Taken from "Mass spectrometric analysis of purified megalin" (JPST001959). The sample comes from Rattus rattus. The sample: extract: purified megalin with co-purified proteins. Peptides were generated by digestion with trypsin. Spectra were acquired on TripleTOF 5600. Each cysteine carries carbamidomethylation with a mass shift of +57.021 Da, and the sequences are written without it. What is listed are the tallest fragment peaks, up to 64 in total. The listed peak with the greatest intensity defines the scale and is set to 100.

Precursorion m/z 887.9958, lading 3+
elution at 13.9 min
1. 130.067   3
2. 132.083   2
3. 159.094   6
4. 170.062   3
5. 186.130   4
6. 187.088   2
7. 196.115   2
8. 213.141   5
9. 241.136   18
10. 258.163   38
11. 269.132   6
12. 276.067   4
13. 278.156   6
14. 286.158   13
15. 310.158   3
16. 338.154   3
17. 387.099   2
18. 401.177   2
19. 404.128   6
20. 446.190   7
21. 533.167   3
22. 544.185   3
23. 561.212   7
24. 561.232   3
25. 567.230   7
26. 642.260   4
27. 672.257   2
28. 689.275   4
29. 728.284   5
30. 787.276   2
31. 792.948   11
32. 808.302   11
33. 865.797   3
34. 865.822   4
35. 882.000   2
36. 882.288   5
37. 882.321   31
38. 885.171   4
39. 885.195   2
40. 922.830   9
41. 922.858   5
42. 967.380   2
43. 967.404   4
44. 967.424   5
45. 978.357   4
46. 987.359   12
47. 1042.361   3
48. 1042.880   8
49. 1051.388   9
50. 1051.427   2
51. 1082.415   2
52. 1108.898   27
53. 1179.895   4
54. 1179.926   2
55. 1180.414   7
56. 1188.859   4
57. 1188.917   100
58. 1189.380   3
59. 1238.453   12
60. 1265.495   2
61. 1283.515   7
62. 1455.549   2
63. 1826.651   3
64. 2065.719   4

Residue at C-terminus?
The residue is lysine (K).

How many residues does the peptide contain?
The peptide has 21 residues.

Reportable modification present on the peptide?
No modification to report.

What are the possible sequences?
WVCDQENDCGDNSDERDCEMK
ID confidence: 99%
Other possibilities: none found

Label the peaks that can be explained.
* 278.16 = y2
* 567.23 = y4
* 967.40 = y7
* 1283.52 = y10
* 642.26 = y10^2+
* 1455.55 = y12
* 728.28 = y12^2+
* 808.30 = y13^2+
* 865.82 = y14^2+
* 922.83 = y15^2+
* 987.36 = y16^2+
* 1051.39 = y17^2+
* 1108.90 = y18^2+
* 1188.92 = y19^2+
* 792.95 = y19^3+
* 1238.45 = y20^2+
* 286.16 = b2
* 446.19 = b3
* 561.21 = b4
* 689.28 = b5
* 1265.50 = y10-H2O
* 1826.65 = y15-H2O
* 978.36 = y16-H2O^2+
* 1042.88 = y17-NH3^2+
* 1179.93 = y19-H2O^2+
* 1180.41 = y19-NH3^2+
* 672.26 = b5-NH3
* 258.16 = a2
* 882.00 = parent-H2O^3+
* 882.32 = parent-NH3^3+
* 276.07 = internal-CD
* 404.13 = internal-CDQ
* 533.17 = internal-CDQE
* 159.09 = immonium W